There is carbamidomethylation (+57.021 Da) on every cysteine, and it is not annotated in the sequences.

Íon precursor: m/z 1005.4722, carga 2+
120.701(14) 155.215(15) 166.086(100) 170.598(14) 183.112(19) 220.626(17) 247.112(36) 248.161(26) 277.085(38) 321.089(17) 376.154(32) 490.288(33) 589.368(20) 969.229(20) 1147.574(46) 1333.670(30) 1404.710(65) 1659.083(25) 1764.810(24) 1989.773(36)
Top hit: VM(ox)ETEAWNDLTDVELTK (prob. 0.90)
Modifications: oxidation on M2
Chemical formula: C86H136N20O33S
Monoisotopic mass: 2008.9299 Da
Mass error: -0.0 ppm
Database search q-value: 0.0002
Precursor neutral mass: 2008.930 Da
Order taken from the database: V1-M2, T4-E5, N8-V13, E14-L15, T16-K17
Fragment assignments:
248.161 → y2
490.288 → y4
1147.574 → y10
1333.670 → y11
1404.710 → y12
247.112 → b2
376.154 → b3
183.112 → b2-CH4SO
277.085 → int. M(ox)E

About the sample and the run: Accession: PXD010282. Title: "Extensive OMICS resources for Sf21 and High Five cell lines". Species listed for the study: Spodoptera frugiperda and Trichoplusia ni. Sample conditions: strain: High Five; material: cells; extract: tryptic peptides, high pH reversed-phase prefractionated; method: MaxQuant Andromeda peak list, HCD FTMS. Protease used: trypsin. The peak lists were processed by MaxQuant, which moves fragments of known charge to their 1+ m/z.